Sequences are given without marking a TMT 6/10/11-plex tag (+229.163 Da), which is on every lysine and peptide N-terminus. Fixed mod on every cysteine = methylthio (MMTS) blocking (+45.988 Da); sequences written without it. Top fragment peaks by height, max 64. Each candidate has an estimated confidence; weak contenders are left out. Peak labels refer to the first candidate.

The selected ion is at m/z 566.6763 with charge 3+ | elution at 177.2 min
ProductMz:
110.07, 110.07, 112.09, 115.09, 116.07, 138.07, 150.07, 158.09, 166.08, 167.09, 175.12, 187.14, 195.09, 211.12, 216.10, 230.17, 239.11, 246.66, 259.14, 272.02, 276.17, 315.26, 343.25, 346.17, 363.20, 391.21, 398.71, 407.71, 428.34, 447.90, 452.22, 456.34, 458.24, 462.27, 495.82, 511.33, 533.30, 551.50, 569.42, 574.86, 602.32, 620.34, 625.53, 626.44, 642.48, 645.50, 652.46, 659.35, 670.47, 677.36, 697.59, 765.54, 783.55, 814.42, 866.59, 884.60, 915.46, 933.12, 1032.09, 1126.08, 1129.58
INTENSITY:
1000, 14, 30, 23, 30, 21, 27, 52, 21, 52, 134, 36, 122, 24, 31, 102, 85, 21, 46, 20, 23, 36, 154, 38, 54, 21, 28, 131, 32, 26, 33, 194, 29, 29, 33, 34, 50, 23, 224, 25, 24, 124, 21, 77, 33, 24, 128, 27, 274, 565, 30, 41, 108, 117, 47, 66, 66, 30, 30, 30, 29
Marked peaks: 110.07 is Imm-H, 677.36 is y(7), 670.47 is b(4), 569.42 is b(3), 456.34 is b(2), 343.25 is b(1), 175.12 is y(1), 407.71 is y(8)^2+, 652.46 is b(4)-H2O, 620.34 is y(6), 195.09 is internal HG, 814.42 is y(8), 783.55 is b(5), 230.17 is tag ion, 239.11 is internal TH, 915.46 is y(9), 884.60 is b(6), 363.20 is y(3), 167.09 is internal HG-CO, 158.09 is y(1)-NH3, 533.30 is y(5), 866.59 is b(6)-H2O, 259.14 is y(2)-NH3, 765.54 is b(5)-H2O, 346.17 is y(3)-NH3, 315.26 is a(1), 511.33 is b(7)^2+, 642.48 is a(4), 428.34 is a(2), 216.10 is internal GSA, 112.09 is Imm-R-NH3, 458.24 is y(9)^2+, 462.27 is y(4), 398.71 is y(8)-H2O^2+, 659.35 is y(7)-H2O, 602.32 is y(6)-H2O, 211.12 is internal TH-CO, 276.17 is y(2)
Best hit: LILTLTHGSAVSTR
Probability correct: 0.99
Other possibilities: n/a
Modified residues: only the fixed ones | Formula: C72[13C]4H133N20[15N]O22 | Monoisotopic mass: 1697.0039 Da | Matched intensity: 87% | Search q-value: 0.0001 | Species: Oryctolagus cuniculus | Neutral mass: 1697.007 Da | Order not fixed by the main ion series: none

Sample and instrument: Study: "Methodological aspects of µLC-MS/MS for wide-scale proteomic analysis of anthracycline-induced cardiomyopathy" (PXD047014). Sample from Oryctolagus cuniculus. Sample details: strain: New Zealand White; material: left ventricular myocardium; tmt channels: daunorubicin-treated and saline control, 3 animals each. The proteins were cleaved with trypsin. Mass spectrometer: Q Exactive. Fragmentation method: HCD.